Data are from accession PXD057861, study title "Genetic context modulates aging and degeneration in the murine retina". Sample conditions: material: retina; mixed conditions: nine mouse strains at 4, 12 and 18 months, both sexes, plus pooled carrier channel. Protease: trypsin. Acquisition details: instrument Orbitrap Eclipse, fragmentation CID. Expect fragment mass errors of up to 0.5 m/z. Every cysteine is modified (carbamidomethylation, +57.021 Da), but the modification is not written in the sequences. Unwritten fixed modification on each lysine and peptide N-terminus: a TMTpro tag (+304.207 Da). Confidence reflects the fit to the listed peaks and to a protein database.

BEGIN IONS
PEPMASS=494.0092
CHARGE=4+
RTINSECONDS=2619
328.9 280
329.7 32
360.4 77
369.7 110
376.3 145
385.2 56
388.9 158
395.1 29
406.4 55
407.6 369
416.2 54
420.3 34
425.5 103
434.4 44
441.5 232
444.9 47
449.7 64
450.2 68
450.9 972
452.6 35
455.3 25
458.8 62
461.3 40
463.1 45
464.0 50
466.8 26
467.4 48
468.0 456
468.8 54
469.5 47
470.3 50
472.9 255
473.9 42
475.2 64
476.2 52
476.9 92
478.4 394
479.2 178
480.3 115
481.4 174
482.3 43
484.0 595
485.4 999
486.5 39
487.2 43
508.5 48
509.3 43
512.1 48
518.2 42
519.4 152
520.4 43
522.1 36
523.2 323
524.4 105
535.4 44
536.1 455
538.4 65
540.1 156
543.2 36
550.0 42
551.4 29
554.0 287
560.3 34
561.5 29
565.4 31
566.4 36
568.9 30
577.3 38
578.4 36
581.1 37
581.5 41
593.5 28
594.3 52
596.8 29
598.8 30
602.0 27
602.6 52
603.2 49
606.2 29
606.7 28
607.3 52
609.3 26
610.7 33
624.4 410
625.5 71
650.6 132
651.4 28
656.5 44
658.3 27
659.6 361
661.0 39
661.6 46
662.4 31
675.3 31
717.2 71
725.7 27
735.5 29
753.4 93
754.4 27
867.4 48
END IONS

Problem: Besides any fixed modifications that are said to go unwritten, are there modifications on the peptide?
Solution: Nope.

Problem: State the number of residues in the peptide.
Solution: Residues: 14.

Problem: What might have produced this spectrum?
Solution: TLHIEAHNETFSNR 99%

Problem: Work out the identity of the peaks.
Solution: y3+ +SNR = 376.3 | y4+ +F = 523.2 | y5+ +T = 624.4 | y6+ +E = 753.4 | y7+ +N = 867.4 | y11++ = 659.6 | b1+ +T = 406.4 | b2+ +L = 519.4 | b3+ +H = 656.5 | b3++ = 328.9 | b6++ +IEA = 485.4 | b7++ +H = 554.0 | b7+++ = 369.7 | b8+++ +N = 407.6 | b9+++ +E = 450.9 | b2+ 13C = 520.4 | y4+ 13C = 524.4 | y5+ 13C = 625.5 | y6+ 13C = 754.4

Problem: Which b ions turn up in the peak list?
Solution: b1, b2, b3, b6, b7, b8 and b9.

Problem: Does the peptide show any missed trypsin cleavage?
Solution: Missed sites: 0.

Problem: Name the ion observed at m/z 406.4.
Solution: m/z 406.4 represents b1+, namely the first residue (T), charge 1+.